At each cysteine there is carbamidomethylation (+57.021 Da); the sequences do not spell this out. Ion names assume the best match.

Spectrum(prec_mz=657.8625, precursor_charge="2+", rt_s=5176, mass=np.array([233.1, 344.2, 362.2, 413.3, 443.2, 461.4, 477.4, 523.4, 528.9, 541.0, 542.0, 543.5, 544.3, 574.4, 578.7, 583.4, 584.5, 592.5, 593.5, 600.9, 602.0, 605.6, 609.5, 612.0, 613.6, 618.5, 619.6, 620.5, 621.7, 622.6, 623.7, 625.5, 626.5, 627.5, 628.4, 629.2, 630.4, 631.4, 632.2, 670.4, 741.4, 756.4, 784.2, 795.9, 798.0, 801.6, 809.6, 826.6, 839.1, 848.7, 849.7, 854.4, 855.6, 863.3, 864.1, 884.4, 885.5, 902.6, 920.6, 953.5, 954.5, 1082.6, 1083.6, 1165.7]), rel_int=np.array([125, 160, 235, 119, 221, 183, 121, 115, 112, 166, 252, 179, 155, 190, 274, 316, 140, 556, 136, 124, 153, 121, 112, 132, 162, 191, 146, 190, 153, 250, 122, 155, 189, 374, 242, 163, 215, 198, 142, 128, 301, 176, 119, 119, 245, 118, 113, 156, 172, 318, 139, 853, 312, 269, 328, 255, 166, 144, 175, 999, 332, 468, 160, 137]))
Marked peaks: 233.1 = y2, 344.2 = y3-H2O, 362.2 = y3, 413.3 = b4, 461.4 = y4, 523.4 = b5-H2O, 574.4 = y5, 670.4 = b6, 741.4 = b7, 756.4 = y7-H2O, 854.4 = b8, 855.6 = b8+i, 902.6 = y8, 953.5 = b9, 954.5 = b9+i, 1082.6 = b10, 1083.6 = b10+i, 1165.7 = b11-H2O
Proposed sequence: EGIIQEALVETI (confidence 99%)
PTMs: none | Precursor mass error: +2.0 ppm | Cleavages seen: 6 of 11 | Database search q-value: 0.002 | Order not shown by the fragments: E1-I4, Q5-E6, T11-I12

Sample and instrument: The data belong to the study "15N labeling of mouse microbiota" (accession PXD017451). Experimental condition: organism: Mus musculus gut microbiota; material: stool; treatment: 15N-labelled diet; mixture: labelled sample plus unlabelled day 0 reference. Enzymatic digestion was performed using trypsin. The spectra come from LTQ Orbitrap Elite, and fragmentation was by CID. Fragment tolerance: 0.5 m/z.